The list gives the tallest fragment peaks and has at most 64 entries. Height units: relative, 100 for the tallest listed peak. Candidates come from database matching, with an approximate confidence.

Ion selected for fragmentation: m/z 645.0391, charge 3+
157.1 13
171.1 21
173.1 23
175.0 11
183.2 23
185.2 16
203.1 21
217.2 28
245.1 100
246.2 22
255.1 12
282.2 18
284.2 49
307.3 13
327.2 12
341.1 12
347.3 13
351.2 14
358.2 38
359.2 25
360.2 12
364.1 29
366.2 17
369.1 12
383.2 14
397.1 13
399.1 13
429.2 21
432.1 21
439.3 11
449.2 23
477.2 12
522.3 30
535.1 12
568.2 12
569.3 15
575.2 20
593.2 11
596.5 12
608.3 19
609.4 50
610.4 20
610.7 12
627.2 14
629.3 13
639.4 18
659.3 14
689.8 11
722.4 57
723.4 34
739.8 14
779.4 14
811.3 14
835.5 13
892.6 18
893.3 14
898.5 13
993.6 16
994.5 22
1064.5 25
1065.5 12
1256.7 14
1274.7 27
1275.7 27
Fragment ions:
359.2 → y3
522.3 → y4
609.4 → y5
722.4 → y6
835.5 → y7
892.6 → y8
993.6 → y9
1064.5 → y10
1274.7 → y12
203.1 → b2
399.1 → b4
659.3 → b6
1256.7 → y12-H2O
284.2 → b3-H2O
175.0 → a2
610.4 → y5 iso1
723.4 → y6 iso1
1065.5 → y10 iso1
1275.7 → y12 iso1
Proposed peptide: DSVPFLPIATGIISYIVK (confidence 99%)
Mods: none
Formula: C93H149N19O25
Monoisotopic mass: 1932.0972 Da
Matched intensity: 37%
Cleavages seen: 11 of 17
From protein: Pentapeptide repeat (Tery_0271, Q119S0)
Residues: 70-87
Neutral mass: 1932.095 Da

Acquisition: In terms of species, the sample is from Trichodesmium erythraeum IMS101. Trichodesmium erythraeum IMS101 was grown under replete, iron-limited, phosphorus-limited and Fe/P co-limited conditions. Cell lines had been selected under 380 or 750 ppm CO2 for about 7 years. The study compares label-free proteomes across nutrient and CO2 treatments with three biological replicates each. Sample details: strain: IMS101. The digesting enzyme was trypsin. The data come from Orbitrap Fusion. Expect fragment mass errors of up to 0.5 m/z.